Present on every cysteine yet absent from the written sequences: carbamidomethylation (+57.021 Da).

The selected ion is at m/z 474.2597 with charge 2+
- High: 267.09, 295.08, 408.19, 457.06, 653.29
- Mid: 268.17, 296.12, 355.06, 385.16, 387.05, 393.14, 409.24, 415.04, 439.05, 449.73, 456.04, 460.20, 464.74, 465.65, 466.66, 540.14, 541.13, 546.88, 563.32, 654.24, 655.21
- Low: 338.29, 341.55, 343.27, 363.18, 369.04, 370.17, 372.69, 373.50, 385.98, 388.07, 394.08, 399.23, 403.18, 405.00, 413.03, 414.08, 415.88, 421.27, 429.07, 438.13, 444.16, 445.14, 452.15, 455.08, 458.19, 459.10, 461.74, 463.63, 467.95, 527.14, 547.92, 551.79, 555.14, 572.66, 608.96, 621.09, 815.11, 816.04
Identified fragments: 393.14 y3 +FAR | 540.14 y4 +F | 653.29 y5 +L | 295.08 b2 +FF | 408.19 b3 +L | 555.14 b4 +F | 267.09 a2 | 409.24 b3 isotope | 541.13 y4 isotope | 654.24 y5 isotope
Peptide: FFLFFAR, 80%
Measured neutral mass: 946.505 Da

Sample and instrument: The protease here was trypsin. Fragmented by CID. Fragments were measured at unit resolution, so match them within 0.5 m/z.